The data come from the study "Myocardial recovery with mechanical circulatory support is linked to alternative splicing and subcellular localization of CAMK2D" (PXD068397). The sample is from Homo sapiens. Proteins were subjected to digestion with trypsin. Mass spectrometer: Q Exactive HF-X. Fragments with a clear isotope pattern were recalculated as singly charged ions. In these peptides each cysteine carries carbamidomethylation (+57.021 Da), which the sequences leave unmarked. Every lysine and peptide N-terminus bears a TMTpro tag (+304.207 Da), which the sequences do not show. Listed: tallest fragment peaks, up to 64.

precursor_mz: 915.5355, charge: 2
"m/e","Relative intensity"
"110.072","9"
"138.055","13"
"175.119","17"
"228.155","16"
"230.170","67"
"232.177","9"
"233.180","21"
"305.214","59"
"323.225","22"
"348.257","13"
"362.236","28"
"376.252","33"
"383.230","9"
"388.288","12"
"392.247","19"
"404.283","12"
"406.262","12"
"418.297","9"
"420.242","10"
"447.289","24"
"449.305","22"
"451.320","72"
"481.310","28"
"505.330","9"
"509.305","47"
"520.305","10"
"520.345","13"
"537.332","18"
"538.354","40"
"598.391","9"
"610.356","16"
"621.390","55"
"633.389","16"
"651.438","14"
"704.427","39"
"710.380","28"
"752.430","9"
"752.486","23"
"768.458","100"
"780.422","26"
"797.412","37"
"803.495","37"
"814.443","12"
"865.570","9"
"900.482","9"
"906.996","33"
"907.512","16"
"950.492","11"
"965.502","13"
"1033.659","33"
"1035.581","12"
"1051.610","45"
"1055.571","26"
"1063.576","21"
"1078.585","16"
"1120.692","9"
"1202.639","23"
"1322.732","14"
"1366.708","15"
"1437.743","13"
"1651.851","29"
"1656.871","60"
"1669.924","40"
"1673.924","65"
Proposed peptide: SQW(+3.99)SPALTISK
Confidence: 90%
Precursor error: +1.1 ppm
Explained intensity: 25%
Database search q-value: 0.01
Precursor neutral mass: 1829.056 Da
Peak annotations: {"451.320": "y1", "305.214": "tag ion", "538.354": "y2", "797.412": "b4", "1033.659": "y7", "710.380": "b3", "752.486": "y4", "392.247": "b1", "1078.585": "b7", "651.438": "y3", "965.502": "b6", "520.345": "y2-H2O", "520.305": "b2", "865.570": "y5", "1120.692": "y8", "383.230": "PALT internal"}